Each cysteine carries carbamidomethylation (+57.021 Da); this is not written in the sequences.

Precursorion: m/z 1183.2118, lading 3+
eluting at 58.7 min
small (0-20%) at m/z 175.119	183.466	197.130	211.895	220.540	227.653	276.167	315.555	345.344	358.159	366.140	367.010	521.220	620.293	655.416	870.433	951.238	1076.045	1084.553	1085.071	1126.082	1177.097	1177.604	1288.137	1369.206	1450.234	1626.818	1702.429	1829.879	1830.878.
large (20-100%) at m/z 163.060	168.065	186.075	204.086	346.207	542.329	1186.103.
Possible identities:
- EDIYVLHEN(+1378.48)GTLEIPVAQK selected as M+1, probability 90%
Modified residues: an N-glycan of composition HexNAc2Hex6 on N9 | Matched intensity: 66% | Bond coverage: 7 of 18 | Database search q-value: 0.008 | Measured neutral mass: 3546.614 Da (M+1 peak) | Order not shown by the fragments: E1-I3, L6-H7, E8-E13, P15-V16, A17-K19
Marked peaks: oxonium HexNAc-2H2O = 168.065, oxonium HexNAc-H2O = 186.075, int. PV = 197.130, oxonium HexNAc = 204.086, y3 = 346.207, b3 = 358.159, oxonium HexHexNAc = 366.140, b4 = 521.220, y5 = 542.329, b5 = 620.293, y6 = 655.416, b7 = 870.433, Y0^2 = 1084.553, Y1^2 = 1186.103, b14 = 1626.818

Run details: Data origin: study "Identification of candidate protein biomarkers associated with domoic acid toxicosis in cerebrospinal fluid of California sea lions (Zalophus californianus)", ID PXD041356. Material from Zalophus californianus was analysed. Sample conditions: material: cerebrospinal fluid; setting: stranded animals in rehabilitation, collected post-mortem. Enzyme: trypsin. The data come from Orbitrap Fusion Lumos.